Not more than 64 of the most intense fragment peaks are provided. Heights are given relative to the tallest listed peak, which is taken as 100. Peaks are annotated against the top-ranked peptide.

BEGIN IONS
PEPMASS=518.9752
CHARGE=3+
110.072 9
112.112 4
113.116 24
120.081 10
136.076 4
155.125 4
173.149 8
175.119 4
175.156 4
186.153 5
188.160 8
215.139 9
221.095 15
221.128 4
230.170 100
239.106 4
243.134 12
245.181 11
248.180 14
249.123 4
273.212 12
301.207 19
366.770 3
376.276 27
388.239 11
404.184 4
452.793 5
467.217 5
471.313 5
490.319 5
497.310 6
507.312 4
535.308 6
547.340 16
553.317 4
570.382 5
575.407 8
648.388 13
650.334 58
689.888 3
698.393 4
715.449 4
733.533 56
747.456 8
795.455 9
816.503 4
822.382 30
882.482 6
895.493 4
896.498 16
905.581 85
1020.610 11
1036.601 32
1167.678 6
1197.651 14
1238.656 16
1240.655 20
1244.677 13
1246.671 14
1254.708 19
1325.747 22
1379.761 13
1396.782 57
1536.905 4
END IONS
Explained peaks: [(120.081, "imm F"), (230.170, "intact tag"), (273.212, "a(1)"), (301.207, "b(1)"), (376.276, "y(1)"), (388.239, "b(2)"), (507.312, "a(3)"), (535.308, "b(3)"), (650.334, "b(4)"), (733.533, "y(2)"), (822.382, "b(6)"), (905.581, "y(4)"), (1020.610, "y(5)"), (1167.678, "y(6)"), (1254.708, "y(7)")]
Plausible peptides: {"[TMT6plex]-ASFDGDK[TMT6plex]K[TMT6plex]": 0.99}
Calculated monoisotopic mass: 1553.9022 Da
Explained intensity: 48%
Bonds covered: 6 of 7
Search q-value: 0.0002
Protein: 6-phosphogluconate dehydrogenase, decarboxylating (gnd, Q931R3)
Taxon: Staphylococcus aureus
Measured neutral mass: 1553.904 Da
Order not shown by the fragments: G5-D6

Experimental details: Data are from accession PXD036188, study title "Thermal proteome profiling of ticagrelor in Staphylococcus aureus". The sample was sourced from Staphylococcus aureus. Conditions of this sample: tmt mix: ticagrelor doses and temperatures (2D thermal proteome profiling). The peptides result from digestion with trypsin. Analysis was carried out on Q Exactive.